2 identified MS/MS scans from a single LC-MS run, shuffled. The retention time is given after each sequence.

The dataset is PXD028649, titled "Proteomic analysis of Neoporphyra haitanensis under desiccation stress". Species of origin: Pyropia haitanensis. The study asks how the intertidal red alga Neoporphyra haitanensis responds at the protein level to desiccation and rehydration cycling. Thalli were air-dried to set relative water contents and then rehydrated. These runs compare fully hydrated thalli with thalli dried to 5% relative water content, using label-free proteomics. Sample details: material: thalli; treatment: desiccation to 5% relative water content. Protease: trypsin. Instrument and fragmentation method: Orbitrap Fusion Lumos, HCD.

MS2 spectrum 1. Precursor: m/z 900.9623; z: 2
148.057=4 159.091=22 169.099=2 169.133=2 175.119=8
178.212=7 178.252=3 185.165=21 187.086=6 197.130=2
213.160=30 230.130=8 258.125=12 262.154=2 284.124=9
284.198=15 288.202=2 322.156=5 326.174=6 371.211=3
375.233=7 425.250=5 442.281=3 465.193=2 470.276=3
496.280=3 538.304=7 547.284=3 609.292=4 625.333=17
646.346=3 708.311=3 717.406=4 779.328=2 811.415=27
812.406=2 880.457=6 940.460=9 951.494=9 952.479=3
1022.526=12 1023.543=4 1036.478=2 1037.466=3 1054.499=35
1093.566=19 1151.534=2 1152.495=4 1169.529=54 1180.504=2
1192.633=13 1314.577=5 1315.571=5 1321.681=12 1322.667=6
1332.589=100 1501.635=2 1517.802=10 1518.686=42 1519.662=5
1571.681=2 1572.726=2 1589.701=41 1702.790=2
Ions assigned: [(175.12, "y1+ +R"), (262.15, "y2+ +S"), (547.28, "y5+ +GVE"), (646.35, "y6+ +V"), (880.46, "y8+ +YA"), (951.49, "y9+ +A"), (1022.53, "y10+ +A"), (1093.57, "y11+ +A"), (1192.63, "y12+ +V"), (1321.68, "y13+ +E"), (1517.80, "y15+ +PV"), (169.10, "b2+ +PA"), (284.12, "b3+ +D"), (609.29, "b6+ +PVE")]
Best candidate: PADPVEVAAAYAVGVESR
Probability correct: 99%
Recorded at 54.5 min

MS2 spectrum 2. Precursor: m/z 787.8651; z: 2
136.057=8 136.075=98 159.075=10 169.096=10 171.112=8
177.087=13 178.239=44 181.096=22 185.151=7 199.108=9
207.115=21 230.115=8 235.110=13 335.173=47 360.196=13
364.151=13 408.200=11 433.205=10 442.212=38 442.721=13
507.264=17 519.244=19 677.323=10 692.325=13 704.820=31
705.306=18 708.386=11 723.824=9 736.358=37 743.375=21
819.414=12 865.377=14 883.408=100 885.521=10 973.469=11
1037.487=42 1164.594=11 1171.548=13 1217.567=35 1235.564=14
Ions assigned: [(177.09, "y2+ +AS"), (692.33, "y7+"), (408.20, "b3+ +FPY"), (507.26, "b4+ +V"), (736.36, "b6+ +TQ"), (883.41, "b7+ +M(ox)"), (1037.49, "b9+ +PG"), (1235.56, "b11+ +PT"), (159.08, "y2-H2O+"), (865.38, "b7-H2O+"), (1217.57, "b11-H2O+"), (171.11, "internal PT-CO"), (181.10, "internal PT-H2O"), (199.11, "internal PT"), (207.12, "internal YA-CO"), (230.12, "internal TQ"), (235.11, "internal YA"), (136.08, "Imm-Y")]
Best candidate: FPYVTQM(ox)PGPTYAS
Probability correct: 99%
Recorded at 39.2 min